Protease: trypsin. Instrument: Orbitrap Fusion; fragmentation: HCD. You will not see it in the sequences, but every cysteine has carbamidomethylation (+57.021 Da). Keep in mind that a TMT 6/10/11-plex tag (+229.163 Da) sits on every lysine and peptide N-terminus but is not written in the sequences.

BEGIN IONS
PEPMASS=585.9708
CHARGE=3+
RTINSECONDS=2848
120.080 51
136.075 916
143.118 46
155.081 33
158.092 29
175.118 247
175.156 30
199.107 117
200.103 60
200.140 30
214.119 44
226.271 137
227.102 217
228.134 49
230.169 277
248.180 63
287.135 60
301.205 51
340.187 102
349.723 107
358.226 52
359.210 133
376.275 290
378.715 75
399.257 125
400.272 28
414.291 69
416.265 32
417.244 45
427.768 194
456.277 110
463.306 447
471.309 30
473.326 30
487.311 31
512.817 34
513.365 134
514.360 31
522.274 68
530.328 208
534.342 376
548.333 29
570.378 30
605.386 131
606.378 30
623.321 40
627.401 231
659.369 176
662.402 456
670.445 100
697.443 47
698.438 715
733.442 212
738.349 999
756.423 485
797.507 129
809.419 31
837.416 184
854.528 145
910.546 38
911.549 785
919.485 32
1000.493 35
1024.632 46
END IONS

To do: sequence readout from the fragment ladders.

For precursor m/z 585.9708 and charge 3+: neutral mass 1754.891 Da.

y series read C-terminus first; origin at water plus a proton (19.018):
y1 175.118: +156.100 = R
y3 417.244: +242.126 = a gap consistent with E + L/I
y4 530.328: +113.084 = L/I
y5 659.369: +129.041 = E
y6 756.423: +97.054 = P
y7 919.485: +163.062 = Y
Last y -> MH+ (whole peptide): 836.41 = a stretch of undetermined residues

b series read N-terminus first; origin at a proton (1.007):
b1 359.210: +358.203 = E with the terminal +229.16
b2 522.274: +163.064 = Y
b3 623.321: +101.047 = T
b4 738.349: +115.028 = D
b5 837.416: +99.067 = V

Sequence with mass gaps: EYTDVYPEL{242.126}R. Read L as L or I.

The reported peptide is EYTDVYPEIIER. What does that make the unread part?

242.126: IE, 242.127 by calculation
Calculated mass 1754.893 Da; observed 1754.891 Da.

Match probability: 0.99
Peak identities:
- imm. Y, 136.075
- y1-17, 158.092
- y1, 175.118
- tag ion, 230.169
- y2-17, 287.135
- int(PEI), 340.187
- b1, 359.210
- y6^2, 378.715
- y3, 417.244
- b2, 522.274
- y4, 530.328
- b3, 623.321
- y5, 659.369
- b4, 738.349
- y6, 756.423
- a5, 809.419
- b5, 837.416
- y7, 919.485